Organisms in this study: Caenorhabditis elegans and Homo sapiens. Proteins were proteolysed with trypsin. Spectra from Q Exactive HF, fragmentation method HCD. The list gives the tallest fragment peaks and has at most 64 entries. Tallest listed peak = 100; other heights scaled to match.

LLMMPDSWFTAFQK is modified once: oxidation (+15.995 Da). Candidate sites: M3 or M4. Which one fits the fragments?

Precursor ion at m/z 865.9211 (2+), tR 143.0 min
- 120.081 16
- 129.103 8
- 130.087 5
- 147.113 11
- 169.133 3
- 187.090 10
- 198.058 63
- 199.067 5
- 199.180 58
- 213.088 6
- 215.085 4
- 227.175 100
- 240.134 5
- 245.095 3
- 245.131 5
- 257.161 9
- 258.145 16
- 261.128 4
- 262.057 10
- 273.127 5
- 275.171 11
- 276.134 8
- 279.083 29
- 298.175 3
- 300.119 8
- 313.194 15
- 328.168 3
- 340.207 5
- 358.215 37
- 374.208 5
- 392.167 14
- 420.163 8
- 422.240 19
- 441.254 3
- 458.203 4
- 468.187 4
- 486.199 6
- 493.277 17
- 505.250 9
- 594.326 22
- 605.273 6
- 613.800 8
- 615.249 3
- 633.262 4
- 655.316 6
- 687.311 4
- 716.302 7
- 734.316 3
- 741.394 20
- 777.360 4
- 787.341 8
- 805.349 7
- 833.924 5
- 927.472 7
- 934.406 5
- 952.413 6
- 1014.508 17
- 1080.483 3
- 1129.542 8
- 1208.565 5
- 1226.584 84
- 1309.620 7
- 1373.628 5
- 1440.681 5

Supporting ion data: b3 at 358.215, y11 2+ at 687.311 and y11 at 1373.628. Fit: M4, not M3. The modification is located at M4, i.e. LLMM[+15.9949]PDSWFTAFQK.

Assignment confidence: 0.99
Fragment annotation: F immonium 120.081; y1-H2O 129.103; y1-NH3 130.087; y1 147.113; a2 199.180; internal PD 213.088; b2 227.175; internal M[+15.9949]P 245.095; internal LM 245.131; y2-H2O 257.161; y2-NH3 258.145; y2 275.171; internal FQ 276.134; internal MM[+15.9949] 279.083; internal PDS 300.119; b3-H2O 340.207; b3 358.215; internal LMM[+15.9949] 392.167; y3 422.240; b4-CH4SO 441.254; internal PDSW 486.199; y4 493.277; b4 505.250; y5 594.326; y10 2+ 613.800; y11-CH4SO 2+ 655.316; y11 2+ 687.311; internal PDSWFT 734.316; y6 741.394; precursor-CH4SO 2+ 833.924; y7 927.472; y8 1014.508; y9 1129.542; y10-H2O 1208.565; y10 1226.584; y11-CH4SO 1309.620; y11 1373.628